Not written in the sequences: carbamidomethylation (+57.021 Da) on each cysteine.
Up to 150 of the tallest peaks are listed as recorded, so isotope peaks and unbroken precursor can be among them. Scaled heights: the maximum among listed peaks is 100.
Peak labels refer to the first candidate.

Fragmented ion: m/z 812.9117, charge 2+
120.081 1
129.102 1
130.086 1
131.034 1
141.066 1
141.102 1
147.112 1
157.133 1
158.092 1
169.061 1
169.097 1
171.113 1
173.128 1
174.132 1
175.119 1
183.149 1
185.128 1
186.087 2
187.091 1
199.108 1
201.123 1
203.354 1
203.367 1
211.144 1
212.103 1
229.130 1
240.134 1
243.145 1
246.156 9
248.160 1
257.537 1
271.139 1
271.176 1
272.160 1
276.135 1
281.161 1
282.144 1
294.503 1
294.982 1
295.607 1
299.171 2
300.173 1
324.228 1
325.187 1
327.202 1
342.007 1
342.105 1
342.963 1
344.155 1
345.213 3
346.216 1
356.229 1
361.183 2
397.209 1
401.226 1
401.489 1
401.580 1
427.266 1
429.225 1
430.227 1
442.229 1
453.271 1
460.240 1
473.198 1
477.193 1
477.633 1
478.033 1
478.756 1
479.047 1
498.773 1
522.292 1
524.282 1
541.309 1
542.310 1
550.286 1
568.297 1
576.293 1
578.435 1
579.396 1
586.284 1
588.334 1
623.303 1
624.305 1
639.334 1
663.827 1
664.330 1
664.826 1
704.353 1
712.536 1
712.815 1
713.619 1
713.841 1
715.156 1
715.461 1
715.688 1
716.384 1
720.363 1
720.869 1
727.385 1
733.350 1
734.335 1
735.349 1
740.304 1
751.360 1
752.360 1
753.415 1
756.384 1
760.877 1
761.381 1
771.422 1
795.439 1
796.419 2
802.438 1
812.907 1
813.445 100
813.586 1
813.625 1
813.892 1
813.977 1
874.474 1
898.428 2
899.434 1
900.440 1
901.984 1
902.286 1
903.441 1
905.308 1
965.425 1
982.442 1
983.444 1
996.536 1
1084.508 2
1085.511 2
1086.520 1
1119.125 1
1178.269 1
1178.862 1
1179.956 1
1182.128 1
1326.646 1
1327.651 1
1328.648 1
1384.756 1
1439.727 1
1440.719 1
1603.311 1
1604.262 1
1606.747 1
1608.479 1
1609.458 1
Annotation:
ion	m/z
y1 +K	147.112
y2 +T	248.160
y3 +P	345.213
y4 +D	460.240
y5 +Y	623.303
y6 +Q	751.360
y7 +F	898.428
y8 +W	1084.508
y9 +K[GG]	1326.646
y9^2	663.827
y10 +I	1439.727
y10^2	720.363
b2 +NA	186.087
b3 +I	299.171
b4 +K[GG]	541.309
b5 +W	727.385
y1-H2O	129.102
y1-NH3	130.086
y3-H2O	327.202
y4-H2O	442.229
y6-H2O	733.350
y6-NH3	734.335
b2-NH3	169.061
b3-H2O	281.161
b3-NH3	282.144
b4-NH3	524.282
a2	158.092
a3	271.176
precursor^2	812.907
AIK[GG] internal	427.266
IK[GG]W internal	542.310
K[GG]WF internal	576.293
K[GG]WFQ internal	704.353
imm(F)	120.081
b2 13C	187.091
b3 13C	300.173
y3 13C	346.216
y5 13C	624.305
y9^2 13C	664.330
y9^2 13C2	664.826
y6 13C	752.360
y7 13C	899.434
y7 13C2	900.440
y8 13C	1085.511
y8 13C2	1086.520
y9 13C	1327.651
y9 13C2	1328.648
y10 13C	1440.719
ID: NAIK[GG]WFQYDPTK
Assignment confidence: 0.99
Other candidates: none
Calculated monoisotopic mass: 1623.8045 Da
Intensity explained: 17%
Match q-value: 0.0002
Organism: Phaffia rhodozyma
Measured neutral mass: 1623.809 Da

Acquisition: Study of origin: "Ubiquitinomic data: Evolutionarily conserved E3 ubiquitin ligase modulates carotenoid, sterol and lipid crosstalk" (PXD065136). Organism(s): Phaffia rhodozyma. Sample conditions: strain: CBS 6938; genotype: wild type; material: cells; time: 12 h culture; extract: K-ε-GG ubiquitin remnant peptide enrichment. Proteins were cut into peptides with trypsin. Recorded with HCD fragmentation (instrument: Q Exactive HF-X).